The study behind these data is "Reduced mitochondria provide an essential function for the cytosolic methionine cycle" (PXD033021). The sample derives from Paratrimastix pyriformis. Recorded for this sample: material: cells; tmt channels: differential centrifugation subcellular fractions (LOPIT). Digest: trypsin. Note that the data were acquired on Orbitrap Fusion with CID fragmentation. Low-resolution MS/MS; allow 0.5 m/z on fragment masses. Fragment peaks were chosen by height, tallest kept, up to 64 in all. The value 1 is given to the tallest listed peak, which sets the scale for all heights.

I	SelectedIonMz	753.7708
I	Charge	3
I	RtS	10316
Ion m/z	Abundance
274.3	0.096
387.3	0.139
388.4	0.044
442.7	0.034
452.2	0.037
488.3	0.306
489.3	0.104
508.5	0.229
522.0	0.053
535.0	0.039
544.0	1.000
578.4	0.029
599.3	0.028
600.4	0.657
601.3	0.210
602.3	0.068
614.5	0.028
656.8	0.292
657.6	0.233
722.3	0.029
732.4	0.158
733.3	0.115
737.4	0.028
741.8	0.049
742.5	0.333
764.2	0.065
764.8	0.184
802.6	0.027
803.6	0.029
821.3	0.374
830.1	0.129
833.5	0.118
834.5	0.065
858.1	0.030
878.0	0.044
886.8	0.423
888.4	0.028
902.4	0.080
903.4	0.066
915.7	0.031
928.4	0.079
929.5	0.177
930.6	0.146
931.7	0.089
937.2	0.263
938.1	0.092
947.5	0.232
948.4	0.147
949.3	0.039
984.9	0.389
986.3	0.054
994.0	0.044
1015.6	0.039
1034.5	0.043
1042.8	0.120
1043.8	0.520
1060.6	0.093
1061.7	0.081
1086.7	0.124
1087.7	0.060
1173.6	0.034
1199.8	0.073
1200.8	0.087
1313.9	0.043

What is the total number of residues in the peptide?
It has 18 residues.

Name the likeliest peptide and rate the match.
* (+229.16)-LQQTSDIALINTMLTIVR, 0.99

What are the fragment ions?
544.0: b8++, 600.4: b9++, 886.8: b14++, 821.3: b13-H2O++, 488.3: y4, 656.8: b10++, 937.2: b15++, 947.5: y8, 601.3: y5, 764.8: b12++, 929.5: y8-H2O, 732.4: y6, 948.4: y8 isotope, 387.3: y3, 830.1: b13++, 1086.7: b8, 833.5: y7, 489.3: y4 isotope, 274.3: y2, 1060.6: y9, 902.4: b6, 1199.8: b9, 602.3: y5 isotope, 834.5: y7 isotope, 1087.7: b8 isotope, 388.4: y3 isotope, 1015.6: b7, 1173.6: y10, 578.4: y10-H2O++, 737.4: y13++, 599.3: b3